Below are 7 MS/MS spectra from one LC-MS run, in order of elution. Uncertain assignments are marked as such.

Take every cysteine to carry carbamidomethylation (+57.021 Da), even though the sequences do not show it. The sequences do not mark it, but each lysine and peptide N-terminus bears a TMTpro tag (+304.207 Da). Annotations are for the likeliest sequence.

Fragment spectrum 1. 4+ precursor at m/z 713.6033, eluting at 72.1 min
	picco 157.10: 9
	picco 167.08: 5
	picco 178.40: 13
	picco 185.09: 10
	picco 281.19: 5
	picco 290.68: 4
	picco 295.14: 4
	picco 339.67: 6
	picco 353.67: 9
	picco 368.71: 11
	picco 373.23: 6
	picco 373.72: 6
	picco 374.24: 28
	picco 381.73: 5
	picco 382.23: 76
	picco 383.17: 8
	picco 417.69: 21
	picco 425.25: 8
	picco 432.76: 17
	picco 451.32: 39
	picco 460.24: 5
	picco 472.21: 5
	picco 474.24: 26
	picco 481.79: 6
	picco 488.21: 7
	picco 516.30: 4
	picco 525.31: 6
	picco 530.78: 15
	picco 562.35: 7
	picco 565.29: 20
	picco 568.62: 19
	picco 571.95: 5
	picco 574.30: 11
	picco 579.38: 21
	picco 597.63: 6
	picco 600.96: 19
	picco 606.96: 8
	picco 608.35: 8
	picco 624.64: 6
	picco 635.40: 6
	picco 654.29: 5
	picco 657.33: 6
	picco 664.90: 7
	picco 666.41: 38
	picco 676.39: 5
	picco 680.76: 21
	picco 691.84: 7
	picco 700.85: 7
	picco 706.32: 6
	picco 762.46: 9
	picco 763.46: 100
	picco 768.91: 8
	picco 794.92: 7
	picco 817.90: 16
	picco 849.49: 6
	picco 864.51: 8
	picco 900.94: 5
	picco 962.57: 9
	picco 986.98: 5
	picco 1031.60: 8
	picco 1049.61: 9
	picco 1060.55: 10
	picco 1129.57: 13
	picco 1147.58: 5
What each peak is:
y(1)	451.32
y(2)	579.38
y(3)	666.41
y(4)	763.46
y(4)^2	382.23
y(5)	864.51
y(5)^2	432.76
b(1)	472.21
b(3)	706.32
b(3)^2	353.67
b(4)^2	417.69
b(5)^2	474.24
b(6)	1060.55
b(6)^2	530.78
b(7)	1147.58
b(7)^2	574.30
y(2)-NH3	562.35
y(4)-H2O^2	373.23
y(4)-NH3^2	373.72
b(3)-H3PO4	608.35
b(4)-H3PO4^2	368.71
b(5)-H3PO4	849.49
b(5)-H3PO4^2	425.25
b(6)-H3PO4	962.57
b(6)-H3PO4^2	481.79
b(7)-H3PO4	1049.61
b(7)-H2O	1129.57
b(7)-H3PO4^2	525.31
b(7)-H2O^2	565.29
b(9)-H3PO4^2	657.33
b(10)-H3PO4^2	700.85
b(12)-H3PO4^2	817.90
SP-CO internal	157.10
SP-H2O internal	167.08
SP internal	185.09
Sequences that fit:
  S(ph)PHQLLSPS(ph)SFSPSATPSQK	medium, 75%
  S(ph)PHQLLSPSS(ph)FSPSATPSQK	very low, 10%
  S(ph)PHQLLS(ph)PSSFSPSATPSQK	very low, 5%
  S(ph)PHQLLSPSSFS(ph)PSATPSQK	very low, 5%
Same sequence; the site is what is uncertain.
Measured neutral mass: 2850.384 Da

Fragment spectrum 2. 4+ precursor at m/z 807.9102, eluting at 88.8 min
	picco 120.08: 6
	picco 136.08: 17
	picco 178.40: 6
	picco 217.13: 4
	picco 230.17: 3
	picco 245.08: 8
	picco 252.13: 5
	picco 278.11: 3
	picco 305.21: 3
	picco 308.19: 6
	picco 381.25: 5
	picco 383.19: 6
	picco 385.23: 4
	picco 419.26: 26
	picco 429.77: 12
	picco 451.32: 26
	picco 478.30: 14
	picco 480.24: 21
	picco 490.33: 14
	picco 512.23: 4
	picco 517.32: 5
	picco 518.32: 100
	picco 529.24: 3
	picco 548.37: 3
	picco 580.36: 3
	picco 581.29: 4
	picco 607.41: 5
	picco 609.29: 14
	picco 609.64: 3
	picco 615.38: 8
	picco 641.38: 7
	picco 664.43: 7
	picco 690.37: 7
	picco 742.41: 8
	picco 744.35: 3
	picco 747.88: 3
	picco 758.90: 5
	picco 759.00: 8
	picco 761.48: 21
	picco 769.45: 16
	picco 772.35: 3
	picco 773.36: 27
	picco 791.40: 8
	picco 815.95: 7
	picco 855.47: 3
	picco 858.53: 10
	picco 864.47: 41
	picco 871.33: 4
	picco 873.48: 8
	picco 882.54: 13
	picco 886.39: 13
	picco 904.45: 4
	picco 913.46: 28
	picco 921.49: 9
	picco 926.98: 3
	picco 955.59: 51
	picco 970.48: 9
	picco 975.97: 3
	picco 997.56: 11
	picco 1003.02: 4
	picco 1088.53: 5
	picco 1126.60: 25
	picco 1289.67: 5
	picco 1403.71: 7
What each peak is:
y(1)	451.32
y(3)	607.41
y(4)	664.43
y(5)	761.48
y(5)^2	381.25
y(6)	858.53
y(6)^2	429.77
y(7)	955.59
y(7)^2	478.30
y(10)^2	690.37
y(11)^2	747.88
y(12)^2	791.40
y(14)^2	913.46
y(15)^2	970.48
b(1)	419.26
b(2)	518.32
b(3)	615.38
b(5)	769.45
b(6)	882.54
b(7)	997.56
b(8)	1126.60
b(9)	1289.67
b(10)	1403.71
y(10)-H3PO4^2	641.38
y(12)-H3PO4^2	742.41
y(13)-H3PO4^2	815.95
y(14)-H3PO4^2	864.47
y(15)-H3PO4^2	921.49
y(16)-H3PO4^2	1003.02
b(17)-H3PO4^2	1088.53
a(2)	490.33
DE internal	245.08
PPG internal	252.13
YN internal	278.11
PGLD internal	383.19
PPGLD internal	480.24
PGLDE internal	512.23
PPGLDE internal	609.29
Imm-F	120.08
Imm-Y	136.08
intact tag	305.21
Sequences that fit:
  NVPPGLDEYNPFSDSRT(ph)PPPGGVK	medium, 65%
  NVPPGLDEYNPFSDS(ph)RTPPPGGVK	very low, 35%
Same sequence; the site is what is uncertain.
Measured neutral mass: 3227.612 Da

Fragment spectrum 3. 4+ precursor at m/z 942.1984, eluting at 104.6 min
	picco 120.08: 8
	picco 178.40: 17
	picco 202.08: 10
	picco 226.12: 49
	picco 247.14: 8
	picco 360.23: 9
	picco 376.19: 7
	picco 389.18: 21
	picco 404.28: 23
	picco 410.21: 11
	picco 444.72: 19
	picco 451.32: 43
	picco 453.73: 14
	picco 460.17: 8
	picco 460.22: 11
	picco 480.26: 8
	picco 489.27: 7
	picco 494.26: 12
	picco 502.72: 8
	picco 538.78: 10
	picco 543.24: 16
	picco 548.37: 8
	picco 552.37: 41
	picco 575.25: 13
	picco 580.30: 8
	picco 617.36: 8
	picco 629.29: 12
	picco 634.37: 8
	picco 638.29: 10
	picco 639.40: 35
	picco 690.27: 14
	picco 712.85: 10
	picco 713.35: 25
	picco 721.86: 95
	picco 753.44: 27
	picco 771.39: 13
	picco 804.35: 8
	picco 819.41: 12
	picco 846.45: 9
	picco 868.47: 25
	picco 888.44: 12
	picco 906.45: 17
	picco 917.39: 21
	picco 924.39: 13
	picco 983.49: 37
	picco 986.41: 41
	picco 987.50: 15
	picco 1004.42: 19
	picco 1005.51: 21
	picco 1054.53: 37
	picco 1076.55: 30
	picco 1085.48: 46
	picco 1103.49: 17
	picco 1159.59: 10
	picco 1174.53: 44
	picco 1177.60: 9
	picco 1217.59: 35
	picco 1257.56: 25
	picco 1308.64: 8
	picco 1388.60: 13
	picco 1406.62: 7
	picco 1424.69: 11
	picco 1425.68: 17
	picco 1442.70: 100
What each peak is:
y(1)	451.32
y(2)	552.37
y(3)	639.40
y(4)	753.44
y(5)	868.47
y(6)	983.49
y(7)	1054.53
y(8)	1217.59
y(10)	1442.70
y(10)^2	721.86
y(11)^2	771.39
b(1)	404.28
b(6)	917.39
b(7)	1004.42
b(8)	1103.49
b(9)	1174.53
b(11)	1406.62
y(10)-H2O	1424.69
y(10)-NH3	1425.68
y(10)-H2O^2	712.85
y(10)-NH3^2	713.35
b(4)-H3PO4	617.36
b(6)-H3PO4	819.41
b(7)-H3PO4	906.45
b(7)-H2O	986.41
b(8)-H3PO4	1005.51
b(8)-H2O	1085.48
b(9)-H3PO4	1076.55
b(10)-H3PO4	1177.60
b(10)-H2O	1257.56
b(11)-H3PO4	1308.64
b(11)-H2O	1388.60
NS internal	202.08
PQ internal	226.12
FV internal	247.14
FVL internal	360.23
EFV internal	376.19
PQY internal	389.18
NSEE internal	460.17
PQYA internal	460.22
EFVL internal	489.27
PQYAD internal	575.25
PQYADD internal	690.27
Imm-F	120.08
Sequences that fit:
  VSGS(ph)SDSVATMNSEEFVLVPQYADDNSTK	low, 45%
  VS(ph)GSSDSVATMNSEEFVLVPQYADDNSTK	very low, 35%
  VSGSS(ph)DSVATMNSEEFVLVPQYADDNSTK	very low, 15%
Same sequence; the site is what is uncertain.
Measured neutral mass: 3764.764 Da

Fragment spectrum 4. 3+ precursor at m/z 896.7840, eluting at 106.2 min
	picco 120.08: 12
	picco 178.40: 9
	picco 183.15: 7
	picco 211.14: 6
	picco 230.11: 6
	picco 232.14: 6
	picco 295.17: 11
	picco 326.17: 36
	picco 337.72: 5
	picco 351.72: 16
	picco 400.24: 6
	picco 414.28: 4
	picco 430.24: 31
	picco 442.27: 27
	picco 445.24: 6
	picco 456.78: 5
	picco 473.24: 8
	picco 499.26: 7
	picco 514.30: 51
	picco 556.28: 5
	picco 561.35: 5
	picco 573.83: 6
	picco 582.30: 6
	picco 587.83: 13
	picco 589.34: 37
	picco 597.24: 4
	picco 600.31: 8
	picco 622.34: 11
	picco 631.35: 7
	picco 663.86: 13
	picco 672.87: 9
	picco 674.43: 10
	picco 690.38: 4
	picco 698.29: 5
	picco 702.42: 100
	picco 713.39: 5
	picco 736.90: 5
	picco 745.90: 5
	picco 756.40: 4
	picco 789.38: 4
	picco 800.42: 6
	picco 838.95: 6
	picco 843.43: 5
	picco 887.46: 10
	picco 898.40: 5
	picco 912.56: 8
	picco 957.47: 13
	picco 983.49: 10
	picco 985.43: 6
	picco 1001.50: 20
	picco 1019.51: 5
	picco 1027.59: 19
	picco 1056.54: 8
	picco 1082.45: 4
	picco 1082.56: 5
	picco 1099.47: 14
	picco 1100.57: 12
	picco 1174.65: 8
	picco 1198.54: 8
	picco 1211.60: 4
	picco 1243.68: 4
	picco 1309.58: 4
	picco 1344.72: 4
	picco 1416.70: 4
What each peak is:
y(2)	232.14
y(4)	430.24
y(5)	597.24
y(6)	698.29
y(8)	898.40
y(9)	985.43
y(10)	1099.47
y(11)	1198.54
b(1)	442.27
b(2)	589.34
b(2)^2	295.17
b(3)	702.42
b(3)^2	351.72
b(4)^2	400.24
b(5)	912.56
b(5)^2	456.78
b(6)	1027.59
b(6)^2	514.30
b(7)	1174.65
b(7)^2	587.83
b(8)^2	631.35
b(10)^2	745.90
y(5)-H3PO4	499.26
y(6)-H3PO4	600.31
y(7)-H3PO4	713.39
y(8)-H3PO4	800.42
y(9)-H3PO4	887.46
y(10)-H3PO4	1001.50
y(10)-NH3	1082.45
y(11)-H3PO4	1100.57
y(12)-NH3	1309.58
y(14)-H3PO4	1416.70
b(8)-H2O	1243.68
b(8)-H2O^2	622.34
b(9)-H2O	1344.72
b(9)-H2O^2	672.87
b(10)-H2O^2	736.90
a(1)	414.28
a(2)	561.35
a(3)	674.43
LP-CO internal	183.15
LP internal	211.14
TQ internal	230.11
PLD internal	326.17
PLDF internal	473.24
Imm-F	120.08
Sequences that fit:
  HFLPLDFSTQVNSSLTS(ph)PTGR	high, 98%
Measured neutral mass: 2687.330 Da

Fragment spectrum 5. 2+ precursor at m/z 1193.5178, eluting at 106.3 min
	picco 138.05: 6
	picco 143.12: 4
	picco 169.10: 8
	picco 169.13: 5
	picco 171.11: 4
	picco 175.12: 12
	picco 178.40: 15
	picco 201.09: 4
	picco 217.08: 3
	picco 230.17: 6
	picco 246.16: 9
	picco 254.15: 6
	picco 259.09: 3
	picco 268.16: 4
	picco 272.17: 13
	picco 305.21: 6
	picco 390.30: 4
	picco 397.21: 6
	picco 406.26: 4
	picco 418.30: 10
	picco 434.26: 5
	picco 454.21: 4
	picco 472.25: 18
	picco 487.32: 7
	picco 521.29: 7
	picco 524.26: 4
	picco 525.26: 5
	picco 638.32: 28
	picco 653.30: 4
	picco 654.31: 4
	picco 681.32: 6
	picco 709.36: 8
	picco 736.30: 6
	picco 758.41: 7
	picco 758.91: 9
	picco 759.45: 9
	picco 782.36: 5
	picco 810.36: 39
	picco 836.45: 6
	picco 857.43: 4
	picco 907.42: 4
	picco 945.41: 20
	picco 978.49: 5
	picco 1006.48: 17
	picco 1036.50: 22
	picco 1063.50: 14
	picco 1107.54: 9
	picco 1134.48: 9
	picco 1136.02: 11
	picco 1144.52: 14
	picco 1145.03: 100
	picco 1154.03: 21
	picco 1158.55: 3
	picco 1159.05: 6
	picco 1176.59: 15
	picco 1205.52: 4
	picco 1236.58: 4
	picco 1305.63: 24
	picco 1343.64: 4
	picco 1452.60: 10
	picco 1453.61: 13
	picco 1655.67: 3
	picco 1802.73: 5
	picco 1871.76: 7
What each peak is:
y(1)	175.12
y(3)	524.26
y(4)	653.30
y(6)	945.41
y(10)	1452.60
b(1)	418.30
b(2)-H3PO4	487.32
b(5)-H3PO4	836.45
b(9)-H3PO4	1343.64
a(1)	390.30
parent-H3PO4^2	1144.52
intact tag	305.21
y(10) 13C	1453.61
Sequences that fit:
  LS(ph)FSDTYQDYEEYWR	low, 55%
  LSFS(ph)DTYQDYEEYWR	very low, 35%
Same sequence; the site is what is uncertain.
Measured neutral mass: 2385.021 Da

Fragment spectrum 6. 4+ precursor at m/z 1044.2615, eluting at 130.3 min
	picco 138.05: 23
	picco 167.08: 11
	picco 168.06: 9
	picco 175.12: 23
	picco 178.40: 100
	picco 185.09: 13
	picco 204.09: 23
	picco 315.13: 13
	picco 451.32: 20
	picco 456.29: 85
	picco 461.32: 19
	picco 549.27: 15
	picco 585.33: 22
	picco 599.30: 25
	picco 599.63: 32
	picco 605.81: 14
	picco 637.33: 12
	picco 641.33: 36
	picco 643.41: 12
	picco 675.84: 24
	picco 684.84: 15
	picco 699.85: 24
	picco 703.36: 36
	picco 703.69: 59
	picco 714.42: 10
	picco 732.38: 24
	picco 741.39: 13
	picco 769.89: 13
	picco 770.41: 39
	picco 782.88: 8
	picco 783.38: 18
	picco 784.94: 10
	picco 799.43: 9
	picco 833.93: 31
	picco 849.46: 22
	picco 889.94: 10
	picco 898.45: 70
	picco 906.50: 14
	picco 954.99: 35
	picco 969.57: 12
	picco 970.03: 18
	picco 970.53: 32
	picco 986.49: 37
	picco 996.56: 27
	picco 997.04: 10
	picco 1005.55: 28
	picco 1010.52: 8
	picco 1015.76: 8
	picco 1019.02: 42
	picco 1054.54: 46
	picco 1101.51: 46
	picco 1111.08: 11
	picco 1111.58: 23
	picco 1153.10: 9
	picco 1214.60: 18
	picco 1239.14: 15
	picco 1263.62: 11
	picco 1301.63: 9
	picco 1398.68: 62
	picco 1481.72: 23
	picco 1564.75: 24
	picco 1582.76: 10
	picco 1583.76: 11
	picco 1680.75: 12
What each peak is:
y(1)	175.12
y(4)	456.29
y(5)	585.33
y(7)	770.41
y(9)	986.49
y(10)	1101.51
y(11)	1214.60
y(12)	1301.63
y(13)	1398.68
y(13)^2	699.85
y(15)	1680.75
b(1)	461.32
b(7)^2	549.27
b(8)^2	605.81
b(9)^2	641.33
b(10)^2	684.84
b(11)^2	741.39
b(12)^2	769.89
b(13)^2	833.93
b(14)^2	898.45
b(15)^2	954.99
b(16)^2	1019.02
b(17)^2	1054.54
b(18)^2	1111.08
y(14)-H3PO4	1481.72
y(15)-H3PO4	1582.76
b(4)-H3PO4	714.42
b(10)-H2O^2	675.84
b(11)-H2O^2	732.38
b(13)-H3PO4^2	784.94
b(14)-H3PO4^2	849.46
b(14)-NH3^2	889.94
b(16)-H3PO4^2	970.03
b(17)-H3PO4^2	1005.55
b(21)-NH3^2	1239.14
PS-H2O internal	167.08
PS internal	185.09
GQE internal	315.13
b(16)-H3PO4^2 13C	970.53
b(18)^2 13C	1111.58
y(15)-H3PO4 13C	1583.76
Sequences that fit:
  RPSS(ph)VGELASLGQELQAITTATT(ph)PSLDSEGQEPALR	low, 55%
  RPS(ph)SVGELASLGQELQAITTATT(ph)PSLDSEGQEPALR	low, 40%
Same sequence; the site is what is uncertain.
Measured neutral mass: 4173.017 Da

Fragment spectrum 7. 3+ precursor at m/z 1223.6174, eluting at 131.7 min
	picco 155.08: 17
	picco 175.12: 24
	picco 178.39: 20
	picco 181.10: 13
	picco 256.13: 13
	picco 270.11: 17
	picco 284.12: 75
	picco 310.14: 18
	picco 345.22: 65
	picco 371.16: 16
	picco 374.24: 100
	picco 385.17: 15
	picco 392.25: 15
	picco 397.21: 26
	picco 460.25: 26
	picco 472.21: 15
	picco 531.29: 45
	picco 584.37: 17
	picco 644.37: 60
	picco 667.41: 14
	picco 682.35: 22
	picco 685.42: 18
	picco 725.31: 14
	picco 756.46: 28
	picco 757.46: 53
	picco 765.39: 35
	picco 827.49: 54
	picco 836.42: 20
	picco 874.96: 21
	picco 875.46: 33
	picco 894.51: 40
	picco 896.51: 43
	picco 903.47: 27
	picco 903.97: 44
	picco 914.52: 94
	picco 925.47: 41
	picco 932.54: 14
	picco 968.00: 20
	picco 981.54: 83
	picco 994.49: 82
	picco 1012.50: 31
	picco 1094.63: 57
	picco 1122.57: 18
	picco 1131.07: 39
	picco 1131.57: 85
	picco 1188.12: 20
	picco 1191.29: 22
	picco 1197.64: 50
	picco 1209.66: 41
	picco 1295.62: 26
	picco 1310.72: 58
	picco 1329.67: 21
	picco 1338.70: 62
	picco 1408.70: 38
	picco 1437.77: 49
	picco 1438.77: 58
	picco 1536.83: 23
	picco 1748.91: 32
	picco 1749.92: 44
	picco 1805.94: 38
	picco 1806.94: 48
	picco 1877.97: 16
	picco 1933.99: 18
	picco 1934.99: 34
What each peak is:
y(1)	175.12
y(3)	345.22
y(4)	460.25
y(5)	531.29
y(6)	644.37
y(7)	757.46
y(8)	894.51
y(9)	981.54
y(10)	1094.63
y(11)	1209.66
y(12)	1338.70
y(13)	1437.77
y(14)	1536.83
y(16)	1748.91
y(16)^2	874.96
y(17)	1805.94
y(17)^2	903.47
y(19)	1933.99
y(22)^2	1131.07
b(1)	472.21
b(3)	682.35
b(6)	925.47
b(7)	1012.50
b(10)	1295.62
b(11)	1408.70
y(22)-NH3^2	1122.57
b(3)-H3PO4	584.37
b(4)-H3PO4	685.42
b(4)-H2O	765.39
b(5)-H3PO4	756.46
b(5)-H2O	836.42
b(6)-H3PO4	827.49
b(7)-H3PO4	914.52
b(7)-H2O	994.49
b(10)-H3PO4	1197.64
b(11)-H3PO4	1310.72
PG internal	155.08
ASP internal	256.13
GPD internal	270.11
PGE internal	284.12
SPGE internal	371.16
PTEG internal	385.17
PGEL internal	397.21
y(16)^2 13C	875.46
y(17)^2 13C	903.97
y(22)^2 13C	1131.57
y(13) 13C	1438.77
y(16) 13C	1749.92
y(17) 13C	1806.94
y(19) 13C	1934.99
Sequences that fit:
  S(ph)PLTAASPGELPTEGAGPDVVEDISHLLADVAR	high, 99%
Measured neutral mass: 3667.830 Da

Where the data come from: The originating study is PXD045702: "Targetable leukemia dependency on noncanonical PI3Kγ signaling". Sample: Homo sapiens. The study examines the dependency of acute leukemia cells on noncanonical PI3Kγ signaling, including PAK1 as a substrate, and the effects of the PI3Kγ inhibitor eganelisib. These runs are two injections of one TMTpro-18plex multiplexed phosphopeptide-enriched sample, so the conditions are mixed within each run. Urea lysis, reduction/alkylation, LysC/trypsin digestion, TMTpro-18plex labelling, Fe-NTA phosphopeptide enrichment (mini-phos), StageTip desalting; nanoLC on Accucore C18 column, Orbitrap Fusion Lumos with FAIMSpro, high-resolution MS2. Experimental condition: extract: phosphopeptide enrichment (Fe-NTA). Enzyme used for proteolysis: trypsin. Instrument = Orbitrap Fusion Lumos; fragmentation = HCD.